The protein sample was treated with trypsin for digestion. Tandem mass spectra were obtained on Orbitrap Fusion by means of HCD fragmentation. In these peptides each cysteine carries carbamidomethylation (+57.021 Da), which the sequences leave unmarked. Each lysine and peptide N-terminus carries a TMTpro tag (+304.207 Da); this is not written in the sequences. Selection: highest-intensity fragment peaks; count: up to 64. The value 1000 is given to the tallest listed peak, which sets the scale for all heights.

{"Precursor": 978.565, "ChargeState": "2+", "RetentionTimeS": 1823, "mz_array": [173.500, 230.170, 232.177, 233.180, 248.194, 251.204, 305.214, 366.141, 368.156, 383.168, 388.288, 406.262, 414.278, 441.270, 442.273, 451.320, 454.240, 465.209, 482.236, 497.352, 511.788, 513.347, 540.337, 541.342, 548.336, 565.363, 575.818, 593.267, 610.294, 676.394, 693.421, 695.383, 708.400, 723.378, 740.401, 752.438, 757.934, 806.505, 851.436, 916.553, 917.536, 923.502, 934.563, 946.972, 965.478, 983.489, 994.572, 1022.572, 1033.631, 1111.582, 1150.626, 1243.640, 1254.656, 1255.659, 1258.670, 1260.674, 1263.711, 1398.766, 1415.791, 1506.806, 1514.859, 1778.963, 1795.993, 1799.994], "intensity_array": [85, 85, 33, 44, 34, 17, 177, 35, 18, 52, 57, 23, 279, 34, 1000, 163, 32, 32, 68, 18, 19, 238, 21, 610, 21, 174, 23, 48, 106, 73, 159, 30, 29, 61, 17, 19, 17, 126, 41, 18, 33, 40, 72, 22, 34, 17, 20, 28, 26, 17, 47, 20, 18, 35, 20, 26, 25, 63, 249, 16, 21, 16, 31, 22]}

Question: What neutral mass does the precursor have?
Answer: In daltons, 1955.115, from (m/z − 1.00728) × 2.

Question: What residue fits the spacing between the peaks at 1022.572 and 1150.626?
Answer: Difference 128.054, in line with glutamine (Q) (residue mass 128.059).

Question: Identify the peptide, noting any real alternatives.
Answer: HVPGGGNVQIQNK
Confidence: almost certain

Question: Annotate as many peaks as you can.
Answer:
451.320  y1+
565.363  y2+
693.421  y3+
806.505  y4+
934.563  y5+
1033.631  y6+
1415.791  y11+
708.400  y11++
1514.859  y12+
757.934  y12++
442.273  b1+
541.342  b2+
752.438  b5+
923.502  b7+
1022.572  b8+
511.788  b8++
1150.626  b9+
575.818  b9++
1263.711  b10+
548.336  y2-NH3+
676.394  y3-NH3+
917.536  y5-NH3+
1398.766  y11-NH3+
414.278  a1+
513.347  a2+
994.572  a8+
383.168  internal PGGGN
482.236  internal PGGGNV
305.214  tag ion

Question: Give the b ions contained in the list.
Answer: b1, b2, b5, b7, b8, b9 and b10.

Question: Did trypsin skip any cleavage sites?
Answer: Zero.